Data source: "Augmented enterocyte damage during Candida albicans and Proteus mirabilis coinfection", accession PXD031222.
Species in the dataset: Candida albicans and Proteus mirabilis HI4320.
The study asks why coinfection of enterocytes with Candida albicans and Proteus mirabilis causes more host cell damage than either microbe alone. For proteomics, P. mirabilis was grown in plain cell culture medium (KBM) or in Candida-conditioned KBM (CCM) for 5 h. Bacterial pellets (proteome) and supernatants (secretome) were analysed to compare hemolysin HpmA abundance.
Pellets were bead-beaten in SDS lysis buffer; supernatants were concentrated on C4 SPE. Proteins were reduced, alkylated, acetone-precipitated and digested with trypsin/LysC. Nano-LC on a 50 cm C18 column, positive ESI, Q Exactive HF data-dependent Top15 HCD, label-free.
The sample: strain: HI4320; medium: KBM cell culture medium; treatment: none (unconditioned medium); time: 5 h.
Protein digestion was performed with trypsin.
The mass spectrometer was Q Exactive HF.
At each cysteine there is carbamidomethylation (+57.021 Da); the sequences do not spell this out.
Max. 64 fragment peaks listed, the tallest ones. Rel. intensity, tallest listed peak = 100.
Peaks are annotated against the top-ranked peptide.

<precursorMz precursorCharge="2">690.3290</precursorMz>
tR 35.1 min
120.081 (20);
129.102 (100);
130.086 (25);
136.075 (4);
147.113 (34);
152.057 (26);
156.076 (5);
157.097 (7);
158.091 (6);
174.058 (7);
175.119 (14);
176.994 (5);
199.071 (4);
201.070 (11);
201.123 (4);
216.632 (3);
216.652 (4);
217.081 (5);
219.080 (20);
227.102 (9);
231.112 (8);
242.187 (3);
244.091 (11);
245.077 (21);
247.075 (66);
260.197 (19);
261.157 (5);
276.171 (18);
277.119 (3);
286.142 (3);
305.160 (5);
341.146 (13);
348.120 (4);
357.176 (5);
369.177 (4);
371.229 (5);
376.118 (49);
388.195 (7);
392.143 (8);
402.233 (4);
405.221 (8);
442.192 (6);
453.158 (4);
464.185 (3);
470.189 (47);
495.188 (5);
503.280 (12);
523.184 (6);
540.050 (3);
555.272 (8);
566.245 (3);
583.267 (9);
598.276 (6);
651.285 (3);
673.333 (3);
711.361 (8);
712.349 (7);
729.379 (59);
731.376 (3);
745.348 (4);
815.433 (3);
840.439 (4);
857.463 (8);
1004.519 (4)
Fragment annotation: {"147.113": "y1", "260.197": "y2", "503.280": "y4", "729.379": "y6", "247.075": "b2", "376.118": "b3", "523.184": "b4", "651.285": "b5", "129.102": "y1-18", "130.086": "y1-17", "242.187": "y2-18", "371.229": "y3-18", "711.361": "y6-18", "712.349": "y6-17", "219.080": "a2", "348.120": "a3", "495.188": "a4", "217.081": "int. DE-28", "227.102": "int. PE", "244.091": "int. EN", "245.077": "int. DE", "276.171": "int. FK", "277.119": "int. EF", "341.146": "int. PEN", "357.176": "int. NEI", "392.143": "int. DEF", "470.189": "int. PENE", "120.081": "immonium F"}
Hits:
* MDEFKPENEIK (0.99)
Molecular formula: C60H94N14O21S | Matched intensity: 73% | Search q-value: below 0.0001 | Protein match: Cell division protein DamX (damX, B4F0B2) | Residues: 1-11 | Precursor neutral mass: 1378.643 Da | Residues the ladder does not order: M1-D2, P6-E7, N8-E9